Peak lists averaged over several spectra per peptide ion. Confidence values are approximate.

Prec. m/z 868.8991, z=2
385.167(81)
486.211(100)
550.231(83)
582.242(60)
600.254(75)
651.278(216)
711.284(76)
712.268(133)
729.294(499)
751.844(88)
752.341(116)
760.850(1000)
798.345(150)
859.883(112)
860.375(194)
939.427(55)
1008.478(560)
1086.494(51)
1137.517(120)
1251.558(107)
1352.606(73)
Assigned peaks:
  550.231 y_4+
  651.278 y_5+
  798.345 y_6+
  1008.478 y_8+
  1137.517 y_9+
  1251.558 y_10+
  1352.606 y_11+
  760.850 y_13++
  385.167 b_4+
  486.211 b_5+
  600.254 b_6+
  729.294 b_7+
  939.427 b_9+
  1086.494 b_10+
  751.844 y_13-H2O++
  752.341 y_13-NH3++
  582.242 b_6-H2O+
  711.284 b_7-H2O+
  712.268 b_7-NH3+
  859.883 parent-H2O++
  860.375 parent-NH3++
Possible identities:
1. TDPATNEPLFTNC(cam)TR (high)
Monoisotopic mass: 1735.7835 Da; Intensity explained: 100%; Bonds covered: 8 of 14; Order taken from the database: T1-D2, P3-A4, P8-L9, N12-R15

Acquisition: Taxon: Zea mays. Note that fragmentation was by CID.